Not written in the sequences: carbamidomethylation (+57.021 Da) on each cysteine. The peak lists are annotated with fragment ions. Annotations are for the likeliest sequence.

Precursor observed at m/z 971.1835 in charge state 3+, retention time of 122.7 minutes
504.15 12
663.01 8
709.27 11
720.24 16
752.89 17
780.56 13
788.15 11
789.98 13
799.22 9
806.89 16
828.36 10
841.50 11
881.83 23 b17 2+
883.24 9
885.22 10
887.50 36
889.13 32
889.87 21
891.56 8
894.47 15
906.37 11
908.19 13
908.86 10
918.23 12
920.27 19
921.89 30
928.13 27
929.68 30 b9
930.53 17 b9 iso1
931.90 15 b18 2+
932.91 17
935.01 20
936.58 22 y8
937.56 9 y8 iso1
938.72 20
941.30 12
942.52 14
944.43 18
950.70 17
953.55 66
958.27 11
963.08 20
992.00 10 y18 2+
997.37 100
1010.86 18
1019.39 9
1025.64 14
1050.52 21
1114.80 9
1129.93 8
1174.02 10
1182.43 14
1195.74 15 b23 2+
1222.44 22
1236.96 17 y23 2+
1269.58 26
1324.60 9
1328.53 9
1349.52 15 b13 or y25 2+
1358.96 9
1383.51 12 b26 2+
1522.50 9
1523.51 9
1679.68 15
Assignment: NVLIFDLGGGTFDVSLLTIEEGVFEVK (confidence 60%)
Neutral mass: 2910.529 Da

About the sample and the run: Protease for the digest: trypsin. Acquired with CID fragmentation. The fragment scans are low resolution (about ±0.5 m/z).